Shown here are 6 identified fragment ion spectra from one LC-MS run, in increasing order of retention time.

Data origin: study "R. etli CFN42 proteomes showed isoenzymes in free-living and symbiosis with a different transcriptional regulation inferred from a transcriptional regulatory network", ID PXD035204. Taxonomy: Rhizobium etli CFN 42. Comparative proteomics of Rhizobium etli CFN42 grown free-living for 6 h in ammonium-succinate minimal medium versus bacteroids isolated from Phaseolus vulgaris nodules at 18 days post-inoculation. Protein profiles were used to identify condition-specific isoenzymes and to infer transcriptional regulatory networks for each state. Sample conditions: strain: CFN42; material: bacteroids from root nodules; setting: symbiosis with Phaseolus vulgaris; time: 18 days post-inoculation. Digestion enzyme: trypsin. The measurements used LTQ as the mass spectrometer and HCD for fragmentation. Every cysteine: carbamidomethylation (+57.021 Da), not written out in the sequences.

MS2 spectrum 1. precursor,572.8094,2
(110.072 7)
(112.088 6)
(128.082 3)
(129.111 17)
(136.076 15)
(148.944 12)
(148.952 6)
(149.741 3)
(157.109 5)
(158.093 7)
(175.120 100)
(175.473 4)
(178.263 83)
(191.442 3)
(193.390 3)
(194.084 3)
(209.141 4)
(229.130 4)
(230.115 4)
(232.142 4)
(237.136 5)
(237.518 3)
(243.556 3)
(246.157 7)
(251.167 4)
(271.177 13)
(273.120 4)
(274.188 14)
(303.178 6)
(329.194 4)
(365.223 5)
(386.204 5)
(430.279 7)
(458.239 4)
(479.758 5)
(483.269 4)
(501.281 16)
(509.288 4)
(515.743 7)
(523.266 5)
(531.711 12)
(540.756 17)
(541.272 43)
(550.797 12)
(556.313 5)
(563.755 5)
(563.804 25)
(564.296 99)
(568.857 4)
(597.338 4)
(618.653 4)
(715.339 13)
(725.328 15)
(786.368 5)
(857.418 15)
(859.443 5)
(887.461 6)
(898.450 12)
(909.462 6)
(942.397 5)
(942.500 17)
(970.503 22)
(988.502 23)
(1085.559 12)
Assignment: RTAEQEAAIR - 0.99
Modified residues: none
Monoisotopic mass: 1143.5996 Da
Share of listed intensity explained: 46%
Backbone bonds with an ion: 8 of 9
Source protein: Probable transcriptional regulator protein, GntR family (RHE_CH02059, Q2K8J3)
Observed mass: 1143.604 Da
Order not fixed by the main ion series: Q5-E6
Peak assignments: y1+ = 175.120, p-NH3++ = 564.296, p-H2O++ = 563.804, y9+ = 988.502, b9+ = 970.503, a9+ = 942.500, b8+ = 857.418, y2-NH3+ = 271.177, b6+ = 715.339, y4+ = 430.279, y1-NH3+ = 158.093, y8+ = 887.461, imm. R-NH3 = 112.088, y1-H2O+ = 157.109, b7+ = 786.368, b3+ = 329.194, b4+ = 458.239

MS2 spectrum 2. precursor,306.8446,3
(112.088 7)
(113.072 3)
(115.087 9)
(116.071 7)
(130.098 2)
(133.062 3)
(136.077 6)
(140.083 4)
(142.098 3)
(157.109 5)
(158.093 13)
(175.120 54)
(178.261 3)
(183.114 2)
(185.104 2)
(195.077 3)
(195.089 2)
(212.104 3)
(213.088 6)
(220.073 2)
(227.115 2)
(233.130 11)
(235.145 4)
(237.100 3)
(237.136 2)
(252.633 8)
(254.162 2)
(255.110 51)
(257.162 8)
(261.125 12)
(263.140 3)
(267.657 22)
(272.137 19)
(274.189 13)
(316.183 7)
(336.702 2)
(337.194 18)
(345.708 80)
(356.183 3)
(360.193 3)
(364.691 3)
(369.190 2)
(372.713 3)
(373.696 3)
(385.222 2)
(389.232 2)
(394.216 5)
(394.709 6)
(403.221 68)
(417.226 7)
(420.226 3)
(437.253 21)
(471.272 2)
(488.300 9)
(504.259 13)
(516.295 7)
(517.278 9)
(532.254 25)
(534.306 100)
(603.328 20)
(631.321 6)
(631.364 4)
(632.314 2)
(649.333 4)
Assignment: LDRPYVR - 0.99
Modified residues: none
Monoisotopic mass: 917.5083 Da
Share of listed intensity explained: 73%
Backbone bonds with an ion: 6 of 6
Source protein: NADH-quinone oxidoreductase (nuoG1, Q2K9S6)
Observed mass: 917.512 Da
Order not fixed by the main ion series: none
Peak assignments: y4+ = 534.306, y5++ = 345.708, y6++ = 403.221, y1+ = 175.120, DRPY internal = 532.254, y4++ = 267.657, y3+ = 437.253, DR internal = 272.137, y5-NH3++ = 337.194, y1-NH3+ = 158.093, y2+ = 274.189, PY internal = 261.125, b4-NH3++ = 233.130, y4-NH3+ = 517.278, y2-NH3+ = 257.162, imm. R-NH3 = 112.088, y4-H2O+ = 516.295, RPY internal = 417.226, imm. Y = 136.077, y6-NH3++ = 394.709, y1-H2O+ = 157.109, y6-H2O++ = 394.216, YV-CO internal = 235.145, y3-NH3+ = 420.226, PYV internal = 360.193, YV internal = 263.140, DRP internal = 369.190, b3+ = 385.222, RP internal = 254.162

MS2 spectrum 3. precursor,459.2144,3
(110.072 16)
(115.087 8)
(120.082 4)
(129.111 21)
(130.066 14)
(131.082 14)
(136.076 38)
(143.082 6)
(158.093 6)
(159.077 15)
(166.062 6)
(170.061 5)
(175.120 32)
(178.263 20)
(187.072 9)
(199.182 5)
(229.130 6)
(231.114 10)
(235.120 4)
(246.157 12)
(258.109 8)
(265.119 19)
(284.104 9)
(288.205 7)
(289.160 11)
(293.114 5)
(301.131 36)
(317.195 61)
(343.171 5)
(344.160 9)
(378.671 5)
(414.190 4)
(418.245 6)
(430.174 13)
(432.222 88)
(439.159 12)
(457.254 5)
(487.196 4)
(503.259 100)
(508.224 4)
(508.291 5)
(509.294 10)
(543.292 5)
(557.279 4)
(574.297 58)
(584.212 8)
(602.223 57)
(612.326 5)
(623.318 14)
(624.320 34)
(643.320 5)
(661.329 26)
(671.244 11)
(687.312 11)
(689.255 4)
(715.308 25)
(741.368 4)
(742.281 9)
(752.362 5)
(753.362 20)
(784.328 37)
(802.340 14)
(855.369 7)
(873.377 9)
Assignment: YHEGDISAADAAR - 0.99
Modified residues: none
Monoisotopic mass: 1374.6164 Da
Share of listed intensity explained: 71%
Backbone bonds with an ion: 11 of 12
Source protein: RNAse D protein (rnd1, Q2KE15)
Observed mass: 1374.621 Da
Order not fixed by the main ion series: Y1-H2
Peak assignments: y5+ = 503.259, y4+ = 432.222, y3+ = 317.195, y6+ = 574.297, b5+ = 602.223, imm. Y = 136.076, b7-H2O+ = 784.328, b2+ = 301.131, y1+ = 175.120, y7+ = 661.329, b6+ = 715.308, imm. H = 110.072, SA internal = 159.077, b7+ = 802.340, SA-CO internal = 131.082, b3+ = 430.174, HEGD internal = 439.159, y2+ = 246.157, a6+ = 687.312, b8+ = 873.377, EG internal = 187.072, AA-CO internal = 115.087, AAD internal = 258.109, b5-H2O+ = 584.212, b8-H2O+ = 855.369, y2-NH3+ = 229.130, AA internal = 143.082, y1-NH3+ = 158.093, y7-H2O+ = 643.320, b4+ = 487.196

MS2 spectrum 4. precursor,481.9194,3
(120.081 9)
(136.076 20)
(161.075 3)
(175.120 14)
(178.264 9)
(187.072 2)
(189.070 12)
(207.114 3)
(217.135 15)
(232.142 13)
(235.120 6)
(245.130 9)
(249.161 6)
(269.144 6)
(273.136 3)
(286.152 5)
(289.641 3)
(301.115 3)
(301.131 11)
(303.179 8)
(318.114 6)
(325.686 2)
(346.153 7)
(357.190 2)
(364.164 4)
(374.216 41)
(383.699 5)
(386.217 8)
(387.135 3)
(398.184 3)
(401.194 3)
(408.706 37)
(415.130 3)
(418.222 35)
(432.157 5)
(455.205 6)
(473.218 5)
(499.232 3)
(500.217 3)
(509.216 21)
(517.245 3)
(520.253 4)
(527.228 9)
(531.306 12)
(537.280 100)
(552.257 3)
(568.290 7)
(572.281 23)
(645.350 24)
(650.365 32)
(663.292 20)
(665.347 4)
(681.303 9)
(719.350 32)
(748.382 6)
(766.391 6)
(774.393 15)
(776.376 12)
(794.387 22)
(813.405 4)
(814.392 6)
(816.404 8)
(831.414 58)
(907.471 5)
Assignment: EPHYPGIIYAQR - 0.99
Modified residues: none
Monoisotopic mass: 1442.7306 Da
Share of listed intensity explained: 49%
Backbone bonds with an ion: 8 of 11
Source protein: Pyruvate kinase (pykA, Q2K4D8)
Observed mass: 1442.736 Da
Order not fixed by the main ion series: E1-H3, P5-G6
Peak assignments: y4+ = 537.280, y3+ = 374.216, y5+ = 650.365, b7+ = 794.387, b4-H2O+ = 509.216, imm. Y = 136.076, b6-H2O+ = 663.292, y1+ = 175.120, b7-H2O+ = 776.376, HY internal = 301.131, b4+ = 527.228, b6+ = 681.303, y2+ = 303.179, b3-H2O+ = 346.153, y4++ = 269.144, HYPG internal = 455.205, PH internal = 235.120, a7+ = 766.391, b8+ = 907.471, y2-NH3+ = 286.152, b3+ = 364.164, PHYPGI internal = 665.347, y4-NH3+ = 520.253, HY-CO internal = 273.136, PHY internal = 398.184, a4+ = 499.232, PHYPG internal = 552.257, y3-NH3+ = 357.190, y5++ = 325.686

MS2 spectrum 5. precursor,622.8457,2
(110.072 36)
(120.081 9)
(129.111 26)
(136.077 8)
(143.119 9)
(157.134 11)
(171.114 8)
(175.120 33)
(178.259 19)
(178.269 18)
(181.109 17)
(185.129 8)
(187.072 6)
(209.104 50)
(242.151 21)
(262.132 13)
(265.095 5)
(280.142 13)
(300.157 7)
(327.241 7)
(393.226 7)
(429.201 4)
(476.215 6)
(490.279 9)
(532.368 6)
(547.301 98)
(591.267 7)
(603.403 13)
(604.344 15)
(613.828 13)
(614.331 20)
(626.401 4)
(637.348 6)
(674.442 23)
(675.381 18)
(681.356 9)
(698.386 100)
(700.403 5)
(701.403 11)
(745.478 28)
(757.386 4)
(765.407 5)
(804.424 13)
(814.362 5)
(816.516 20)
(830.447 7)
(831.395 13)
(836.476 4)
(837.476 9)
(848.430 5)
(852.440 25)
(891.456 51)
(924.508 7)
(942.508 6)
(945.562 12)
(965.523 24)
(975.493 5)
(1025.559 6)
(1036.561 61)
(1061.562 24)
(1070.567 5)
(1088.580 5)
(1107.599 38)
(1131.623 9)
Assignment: RLLAEDPFQR - 0.95
Modified residues: none
Monoisotopic mass: 1243.6673 Da
Share of listed intensity explained: 27%
Backbone bonds with an ion: 5 of 9
Source protein: Glutathione S-transferase protein (gstch2, Q2KDF5)
Observed mass: 1243.677 Da
Order not fixed by the main ion series: L3-D6, P7-F8
Peak assignments: b6+ = 698.386, y4+ = 547.301, y1+ = 175.120, p-NH3++ = 614.331, imm. F = 120.081, b6-NH3+ = 681.356, b8+ = 942.508, y9+ = 1088.580, y8+ = 975.493, b9+ = 1070.567, LAED internal = 429.201
Probable second peptide in the scan: ALGLSEAGSATIR (2+, m/z 623.35): b2+ = 185.129, b3+ = 242.151, y6+ = 604.344, y7+ = 675.381, y8+ = 804.424, y9+ = 891.456, y11+ = 1061.562

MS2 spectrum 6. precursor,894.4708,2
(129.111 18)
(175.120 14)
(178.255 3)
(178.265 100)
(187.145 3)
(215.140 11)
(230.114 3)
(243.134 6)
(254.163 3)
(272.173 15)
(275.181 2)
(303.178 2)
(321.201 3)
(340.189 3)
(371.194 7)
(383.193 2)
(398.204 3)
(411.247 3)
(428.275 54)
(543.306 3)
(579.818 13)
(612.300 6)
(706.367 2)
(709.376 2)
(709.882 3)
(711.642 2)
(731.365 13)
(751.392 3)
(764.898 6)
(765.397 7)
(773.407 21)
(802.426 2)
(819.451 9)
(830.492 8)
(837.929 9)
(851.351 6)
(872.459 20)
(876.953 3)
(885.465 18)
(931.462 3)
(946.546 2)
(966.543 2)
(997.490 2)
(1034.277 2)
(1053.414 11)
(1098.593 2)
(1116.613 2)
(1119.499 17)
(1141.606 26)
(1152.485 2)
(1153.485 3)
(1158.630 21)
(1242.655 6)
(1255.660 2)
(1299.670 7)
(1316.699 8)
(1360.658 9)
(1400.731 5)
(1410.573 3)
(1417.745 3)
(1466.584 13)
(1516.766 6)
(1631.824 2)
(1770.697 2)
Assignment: IEQTGTPLELYDRPR - 0.99
Modified residues: none
Monoisotopic mass: 1786.9214 Da
Share of listed intensity explained: 57%
Backbone bonds with an ion: 11 of 14
Source protein: Probable sugar ABC transporter, ATP-binding protein (RHE_PC00104, Q2K1F1)
Observed mass: 1786.927 Da
Order not fixed by the main ion series: G5-T6, P7-E9
Peak assignments: y3+ = 428.275, y9-NH3+ = 1141.606, y9+ = 1158.630, y13++ = 773.407, p-H2O++ = 885.465, y2+ = 272.173, y1+ = 175.120, PLELYD internal = 731.365, y9++ = 579.818, a2+ = 215.140, b12+ = 1360.658, y14++ = 837.929, y6+ = 819.451, y11+ = 1316.699, y13-NH3++ isotope = 765.397, y11-NH3+ = 1299.670, b3+ = 371.194, b2+ = 243.134, b13+ = 1516.766, y13-NH3++ = 764.898, y10-NH3+ = 1242.655, b6-H2O+ = 612.300, y12-NH3+ = 1400.731, y7-NH3+ = 931.462, y3-NH3+ = 411.247, PLE internal = 340.189, y12+ = 1417.745, QT internal = 230.114, y12++ isotope = 709.882, y2-H2O+ = 254.163, y4+ = 543.306, y5+ = 706.367, y6-NH3+ = 802.426, y12++ = 709.376